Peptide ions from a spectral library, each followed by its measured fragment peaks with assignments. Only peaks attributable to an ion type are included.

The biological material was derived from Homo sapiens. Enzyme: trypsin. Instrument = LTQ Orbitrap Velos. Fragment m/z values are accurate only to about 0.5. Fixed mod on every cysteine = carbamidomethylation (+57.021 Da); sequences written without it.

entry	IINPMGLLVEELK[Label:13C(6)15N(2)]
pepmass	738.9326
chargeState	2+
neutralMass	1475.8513
m/e	RA	assignment
227.14	37	b2
268.20	23	y2
341.16	183	b3
379.18	37	y3-18
397.22	27	y3
426.17	20	y7(2+)
520.32	25	y9(2+)
526.25	112	y4
568.80	201	y10(2+)
609.30	52	b6-17
625.65	952	y11(2+)
626.30	168	b6
720.35	157	y6-18
721.29	280	b7-18 or y6-17
851.48	61	y7
908.45	201	y8
951.46	81	b9
1021.68	33	y9-18
1080.63	30	b10
1136.49	1000	y10
1137.48	84	y10 13C
1209.53	24	b11
1250.53	570	y11
1251.49	52	y11 13C
1322.59	24	b12
//
Confidence: firm

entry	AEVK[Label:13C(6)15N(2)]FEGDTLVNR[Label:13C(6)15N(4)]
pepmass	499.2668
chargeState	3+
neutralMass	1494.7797
m/e	RA	assignment
173.09	72	a2
200.99	157	b2
256.19	78	y4(2+)
299.14	126	y2
306.63	73	y5(2+)
356.95	27	b6(2+)
398.20	1000	y3
399.26	109	y3 13C
442.84	91	b8(2+)
484.35	101	b9-18(2+)
511.29	235	y4
540.82	460	b10-18(2+)
549.64	196	b10(2+)
598.99	131	y10(2+)
612.37	59	y5
639.48	704	y11-18(2+)
648.18	530	y11(2+)
712.44	72	b6
766.45	22	y7-18
769.33	22	b7
770.39	14	b7 13C
884.42	68	b8
885.48	24	b8 13C
967.51	47	b9-18
968.50	23	b9-18 13C
985.42	141	b9
986.54	44	b9 13C
1098.55	18	b10
1099.66	12	b10 13C
//
Confidence: firm